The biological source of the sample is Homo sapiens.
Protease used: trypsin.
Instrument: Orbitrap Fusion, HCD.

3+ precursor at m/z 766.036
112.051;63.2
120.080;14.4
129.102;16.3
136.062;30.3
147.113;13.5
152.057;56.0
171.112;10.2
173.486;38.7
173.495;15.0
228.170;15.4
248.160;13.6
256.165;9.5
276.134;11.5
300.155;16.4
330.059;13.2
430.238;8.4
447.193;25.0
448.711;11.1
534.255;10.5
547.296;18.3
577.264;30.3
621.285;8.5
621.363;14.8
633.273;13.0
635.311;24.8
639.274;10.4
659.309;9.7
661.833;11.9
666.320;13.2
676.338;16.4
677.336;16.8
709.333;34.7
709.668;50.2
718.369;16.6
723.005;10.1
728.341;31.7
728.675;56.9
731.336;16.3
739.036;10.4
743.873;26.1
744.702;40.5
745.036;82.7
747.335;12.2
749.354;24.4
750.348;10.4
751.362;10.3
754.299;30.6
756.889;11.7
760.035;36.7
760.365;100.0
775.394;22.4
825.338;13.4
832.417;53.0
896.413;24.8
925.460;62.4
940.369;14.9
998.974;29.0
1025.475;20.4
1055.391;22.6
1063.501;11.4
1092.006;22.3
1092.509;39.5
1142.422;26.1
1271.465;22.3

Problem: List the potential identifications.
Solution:
1. LGEM(ox)WNNLNDSEKQPYITK, 0.99

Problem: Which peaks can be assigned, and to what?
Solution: precursor-NH3+++ = 760.37 | precursor-CH4SO+++ M+1 = 745.04 | y15++ = 925.46 | y18+++ M+1 = 728.68 | y14++ = 832.42 | y17+++ M+1 = 709.67 | precursor-CH4SO+++ = 744.70 | y18++ M+1 = 1092.51 | precursor-H2O+++ = 760.04 | y17+++ = 709.33 | y18+++ = 728.34 | y16++ = 998.97 | b4 = 447.19 | y13++ = 775.39 | y18++ = 1092.01 | y9++ = 547.30 | y12++ = 718.37 | b3 = 300.16 | y1-H2O = 129.10 | y5 = 621.36 | y2 = 248.16 | y1 = 147.11 | y16+++ = 666.32 | b5 = 633.27 | y11++ = 661.83 | y17++ = 1063.50 | b2 = 171.11